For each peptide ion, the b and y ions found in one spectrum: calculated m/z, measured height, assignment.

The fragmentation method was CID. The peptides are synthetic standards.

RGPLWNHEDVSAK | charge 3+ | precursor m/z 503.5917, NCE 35
147.113 / 4% (y1)
153.095 / 1% (y3++)
156.095 / 1% (b3++)
212.637 / 1% (b4++)
214.130 / 2% (b2)
218.150 / 6% (y2)
260.142 / 1% (y5++)
305.182 / 10% (y3)
305.677 / 10% (b5++)
311.183 / 1% (b3)
362.698 / 3% (b6++)
393.193 / 38% (y7++)
404.250 / 67% (y4)
424.267 / 50% (b4)
431.228 / 39% (b7++)
450.215 / 18% (y8++)
495.749 / 27% (b8++)
519.277 / 26% (y5)
543.254 / 8% (y9++)
553.262 / 100% (b9++)
599.796 / 1% (y10++)
602.797 / 31% (b10++)
610.346 / 26% (b5)
646.313 / 37% (b11++)
648.320 / 57% (y6)
648.323 / 57% (y11++)
676.833 / 10% (y12++)
681.831 / 31% (b12++)
724.389 / 52% (b6)
785.379 / 28% (y7)
861.448 / 5% (b7)
899.422 / 9% (y8)
990.490 / 1% (b8)
1085.501 / 1% (y9)
1105.517 / 1% (b9)
1198.585 / 1% (y10)
1204.586 / 1% (b10)

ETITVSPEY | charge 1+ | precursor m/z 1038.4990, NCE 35
311.124 / 1% (y2)
344.182 / 1% (b3)
408.177 / 48% (y3)
445.229 / 2% (b4)
495.209 / 100% (y4)
544.298 / 9% (b5)
594.277 / 7% (y5)
631.330 / 31% (b6)
695.325 / 15% (y6)
728.383 / 1% (b7)
808.409 / 8% (y7)
857.425 / 10% (b8)
909.456 / 1% (y8)

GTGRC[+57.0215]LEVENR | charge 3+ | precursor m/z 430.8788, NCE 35
159.076 / 6% (b2)
175.119 / 2% (y1)
186.603 / 1% (b4++)
209.606 / 1% (y3++)
216.098 / 1% (b3)
259.140 / 18% (y4++)
266.618 / 1% (b5++)
289.162 / 15% (y2)
323.160 / 14% (b6++)
323.661 / 14% (y5++)
372.199 / 3% (b4)
380.203 / 4% (y6++)
418.204 / 71% (y3)
437.216 / 3% (b8++)
460.219 / 1% (y7++)
501.737 / 7% (b9++)
517.273 / 87% (y4)
532.230 / 2% (b5)
538.269 / 3% (y8++)
558.759 / 4% (b10++)
566.780 / 100% (y9++)
617.304 / 2% (y10++)
645.314 / 7% (b6)
646.315 / 24% (y5)
759.400 / 1% (y6)
774.356 / 13% (b7)
873.425 / 1% (b8)

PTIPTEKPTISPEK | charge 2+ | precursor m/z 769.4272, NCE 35
276.155 / 1% (y2)
312.192 / 4% (b3)
373.208 / 12% (y3)
384.219 / 1% (b7++)
386.216 / 1% (y7++)
409.245 / 1% (b4)
450.263 / 1% (y8++)
460.240 / 11% (y4)
483.269 / 1% (b9++)
510.292 / 1% (b5)
539.811 / 1% (b10++)
565.309 / 2% (y10++)
573.324 / 2% (y5)
583.327 / 1% (b11++)
613.835 / 83% (y11++)
639.335 / 7% (b6)
670.377 / 36% (y12++)
674.372 / 2% (y6)
696.374 / 4% (b13++)
720.901 / 5% (y13++)
771.425 / 4% (y7)
864.483 / 1% (b8)
899.520 / 17% (y8)
965.530 / 1% (b9)
1028.562 / 5% (y9)
1078.614 / 8% (b10)
1129.610 / 7% (y10)
1165.646 / 11% (b11)
1226.663 / 100% (y11)
1262.699 / 1% (b12)
1339.747 / 2% (y12)
1391.742 / 2% (b13)
1440.794 / 1% (y13)

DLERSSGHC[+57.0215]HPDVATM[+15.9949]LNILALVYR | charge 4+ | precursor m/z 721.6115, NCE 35
219.129 / 1% (y3++)
229.118 / 4% (b2)
294.807 / 1% (b8+++)
301.151 / 1% (b5++)
311.190 / 1% (y5++)
338.182 / 9% (y2)
348.151 / 1% (b9+++)
358.161 / 2% (b3)
367.732 / 3% (y6++)
373.177 / 1% (b7++)
393.837 / 1% (b10+++)
424.274 / 2% (y7++)
426.188 / 2% (b11+++)
437.251 / 17% (y3)
441.707 / 2% (b8++)
464.530 / 1% (b12+++)
481.295 / 4% (y8++)
497.553 / 1% (b13+++)
514.262 / 2% (b4)
521.232 / 1% (b14+++)
550.335 / 25% (y4)
590.252 / 9% (b10++)
601.294 / 5% (b5)
611.355 / 5% (y10++)
614.670 / 4% (y16+++)
621.372 / 47% (y5)
638.778 / 1% (b11++)
641.621 / 16% (b17+++)
679.635 / 100% (b18+++)
688.326 / 12% (b6)
696.292 / 30% (b12++)
697.397 / 14% (y12++)
713.699 / 14% (y18+++)
717.330 / 1% (b19+++)
734.456 / 48% (y6)
745.348 / 1% (b7)
745.826 / 9% (b13++)
746.931 / 4% (y13++)
755.025 / 46% (b20+++)
761.717 / 5% (y20+++)
778.704 / 45% (b21+++)
781.344 / 10% (b14++)
790.728 / 5% (y21+++)
804.445 / 6% (y14++)
816.398 / 46% (b22+++)
831.868 / 10% (b15++)
847.540 / 15% (y7)
849.421 / 37% (b23+++)
852.971 / 8% (y15++)
882.406 / 4% (b8)
903.776 / 9% (b24+++)
905.386 / 24% (b16++)
921.501 / 3% (y16++)
923.471 / 3% (y24+++)
961.583 / 17% (y8)
961.928 / 17% (b17++)
1001.516 / 2% (y17++)
1018.949 / 36% (b18++)
1042.437 / 1% (b9)
1074.667 / 3% (y9)
1075.491 / 17% (b19++)
1098.556 / 1% (y19++)
1167.552 / 5% (b21++)
1179.496 / 1% (b10)
1185.588 / 1% (y21++)
1221.702 / 1% (y10)
1224.094 / 1% (b22++)
1276.549 / 1% (b11)
1322.750 / 1% (y11)
1384.702 / 1% (y24++)
1490.644 / 1% (b13)

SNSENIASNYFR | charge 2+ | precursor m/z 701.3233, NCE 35
202.082 / 1% (b2)
289.114 / 1% (b3)
322.187 / 11% (y2)
418.157 / 2% (b4)
485.251 / 12% (y3)
492.749 / 1% (y8++)
532.200 / 3% (b5)
557.270 / 1% (y9++)
599.294 / 17% (y4)
600.786 / 17% (y10++)
645.284 / 28% (b6)
657.807 / 3% (y11++)
686.326 / 50% (y5)
716.321 / 7% (b7)
757.363 / 100% (y6)
803.353 / 4% (b8)
870.447 / 14% (y7)
917.396 / 5% (b9)
984.490 / 18% (y8)
1080.459 / 8% (b10)
1113.532 / 6% (y9)
1200.564 / 12% (y10)
1227.528 / 7% (b11)

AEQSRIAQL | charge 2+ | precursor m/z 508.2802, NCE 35
201.087 / 4% (b2)
260.160 / 11% (y2)
329.146 / 3% (b3)
331.198 / 7% (y3)
343.185 / 1% (b6++)
344.211 / 1% (y6++)
378.704 / 3% (b7++)
408.240 / 12% (y7++)
416.178 / 2% (b4)
442.733 / 100% (b8++)
444.282 / 15% (y4)
472.762 / 1% (y8++)
572.279 / 18% (b5)
600.383 / 3% (y5)
685.363 / 15% (b6)
687.415 / 6% (y6)
756.400 / 30% (b7)
815.473 / 8% (y7)
884.458 / 7% (b8)

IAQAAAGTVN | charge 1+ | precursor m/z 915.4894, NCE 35
313.187 / 1% (b3)
384.224 / 4% (b4)
455.261 / 4% (b5)
461.235 / 6% (y5)
526.298 / 12% (b6)
532.273 / 4% (y6)
583.320 / 8% (b7)
603.310 / 5% (y7)
684.367 / 22% (b8)
731.368 / 8% (y8)
783.436 / 100% (b9)
802.405 / 1% (y9)

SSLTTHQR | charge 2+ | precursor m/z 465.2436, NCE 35
175.071 / 16% (b2)
175.119 / 16% (y1)
271.146 / 7% (y4++)
288.155 / 6% (b3)
303.178 / 37% (y2)
314.158 / 3% (b6++)
321.670 / 22% (y5++)
378.188 / 100% (b7++)
378.212 / 100% (y6++)
389.203 / 14% (b4)
421.728 / 30% (y7++)
440.236 / 40% (y3)
490.251 / 2% (b5)
541.284 / 62% (y4)
627.310 / 14% (b6)
642.332 / 99% (y5)
755.368 / 30% (b7)
755.416 / 30% (y6)
842.448 / 1% (y7)

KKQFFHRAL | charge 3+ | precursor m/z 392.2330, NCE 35
129.102 / 16% (b2++)
132.102 / 3% (y1)
180.124 / 1% (y3++)
193.132 / 1% (b3++)
203.139 / 5% (y2)
248.653 / 17% (y4++)
257.197 / 2% (b2)
266.666 / 5% (b4++)
322.187 / 11% (y5++)
340.200 / 9% (b5++)
359.240 / 26% (y3)
395.722 / 1% (y6++)
408.729 / 5% (b6++)
459.751 / 15% (y7++)
496.299 / 62% (y4)
522.299 / 33% (b8++)
523.798 / 100% (y8++)
532.324 / 15% (b4)
643.367 / 6% (y5)
679.393 / 4% (b5)
790.436 / 4% (y6)
816.452 / 1% (b6)
918.494 / 2% (y7)

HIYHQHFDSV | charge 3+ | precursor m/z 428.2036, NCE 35
126.079 / 1% (b2++)
205.118 / 19% (y2)
251.150 / 8% (b2)
276.140 / 7% (b4++)
320.145 / 2% (y3)
340.169 / 2% (b5++)
408.699 / 18% (b6++)
414.214 / 3% (b3)
435.199 / 1% (y7++)
467.214 / 2% (y4)
482.233 / 10% (b7++)
516.730 / 2% (y8++)
539.746 / 59% (b8++)
551.273 / 3% (b4)
573.272 / 1% (y9++)
583.262 / 100% (b9++)
604.273 / 3% (y5)
679.331 / 2% (b5)
732.331 / 1% (y6)
816.390 / 1% (b6)
869.390 / 1% (y7)
963.458 / 1% (b7)